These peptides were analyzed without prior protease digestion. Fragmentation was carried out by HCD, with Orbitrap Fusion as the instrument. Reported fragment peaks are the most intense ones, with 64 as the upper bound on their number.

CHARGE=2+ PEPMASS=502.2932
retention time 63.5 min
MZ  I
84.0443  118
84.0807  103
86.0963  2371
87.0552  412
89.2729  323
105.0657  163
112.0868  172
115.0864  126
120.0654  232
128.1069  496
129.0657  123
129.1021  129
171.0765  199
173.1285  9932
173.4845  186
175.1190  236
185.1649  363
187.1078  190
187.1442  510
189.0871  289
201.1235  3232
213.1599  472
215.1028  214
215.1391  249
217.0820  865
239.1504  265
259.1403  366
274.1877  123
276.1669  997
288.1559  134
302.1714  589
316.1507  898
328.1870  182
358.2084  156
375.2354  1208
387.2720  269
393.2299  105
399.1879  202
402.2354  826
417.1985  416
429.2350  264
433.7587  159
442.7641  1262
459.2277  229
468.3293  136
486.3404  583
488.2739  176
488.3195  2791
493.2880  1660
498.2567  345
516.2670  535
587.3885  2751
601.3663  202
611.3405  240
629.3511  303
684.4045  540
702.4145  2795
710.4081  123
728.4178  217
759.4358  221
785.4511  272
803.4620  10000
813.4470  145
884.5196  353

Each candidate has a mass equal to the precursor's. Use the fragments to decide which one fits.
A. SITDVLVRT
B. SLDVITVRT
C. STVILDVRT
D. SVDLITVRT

The answer is SITDVLVRT, option A. The b and y ion matches total 16 for A, 11 for B, 10 for C and 8 for D.

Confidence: firm
Peak assignments:
86.0963 → immonium L/I
112.0868 → immonium R-NH3
120.0654 → y1
173.1285 → a2
185.1649 → int VL-CO
187.1078 → int DV-CO
187.1442 → int IT-CO
189.0871 → int TD-CO
201.1235 → b2
213.1599 → int VL
215.1028 → int DV
215.1391 → int IT
217.0820 → int TD
259.1403 → y2-NH3
276.1669 → y2
302.1714 → b3
316.1507 → int TDV
328.1870 → int DVL
358.2084 → y3-NH3
375.2354 → y3
393.2299 → y7-H2O^2
399.1879 → b4-H2O
402.2354 → y7^2
417.1985 → b4
429.2350 → int ITDV
433.7587 → b8-H2O^2
442.7641 → b8^2
468.3293 → int VLVR
488.2739 → a5
488.3195 → y4
493.2880 → prec-H2O^2
498.2567 → b5-H2O
516.2670 → b5
587.3885 → y5
611.3405 → b6-H2O
629.3511 → b6
684.4045 → y6-H2O
702.4145 → y6
710.4081 → b7-H2O
728.4178 → b7
785.4511 → y7-H2O
803.4620 → y7
884.5196 → b8